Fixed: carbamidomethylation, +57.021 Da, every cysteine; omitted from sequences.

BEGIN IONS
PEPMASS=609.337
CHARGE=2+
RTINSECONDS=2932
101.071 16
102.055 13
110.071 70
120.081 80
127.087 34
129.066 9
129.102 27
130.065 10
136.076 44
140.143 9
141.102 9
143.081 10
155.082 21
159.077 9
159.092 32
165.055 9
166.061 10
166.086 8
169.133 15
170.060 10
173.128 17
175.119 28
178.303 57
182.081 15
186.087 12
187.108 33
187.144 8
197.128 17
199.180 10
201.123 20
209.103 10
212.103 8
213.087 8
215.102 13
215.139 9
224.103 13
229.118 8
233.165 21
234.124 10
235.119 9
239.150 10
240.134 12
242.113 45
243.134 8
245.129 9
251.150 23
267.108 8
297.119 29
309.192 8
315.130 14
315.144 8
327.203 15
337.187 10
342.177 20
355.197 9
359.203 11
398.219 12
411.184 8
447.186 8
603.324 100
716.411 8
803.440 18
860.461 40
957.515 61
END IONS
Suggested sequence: IFPGSLPFPSR
How sure: 0.99
Not ruled out: none in contention
Mods: none
Elemental formula: C59H88N14O14
Intensity explained: 36%
Bonds covered: 7 of 10
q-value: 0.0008
From protein: Uncharacterized protein (O3P69_018559, A0AAW0T3J8)
Measured neutral mass: 1216.659 Da
Assigned peaks:
| m/z | ion |
|---|---|
| 120.081 | immonium F |
| 175.119 | y1 |
| 224.103 | PGS-18 internal |
| 233.165 | a2 |
| 242.113 | PGS internal |
| 342.177 | y3-17 |
| 355.197 | PGSL internal |
| 359.203 | y3 |
| 603.324 | y5 |
| 716.411 | y6 |
| 803.440 | y7 |
| 860.461 | y8 |
| 957.515 | y9 |

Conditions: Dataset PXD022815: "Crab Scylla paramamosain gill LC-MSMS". Species sampled: Scylla paramamosain. The peptides result from digestion with trypsin. Fragmentation by HCD; spectra measured on Orbitrap Fusion Lumos.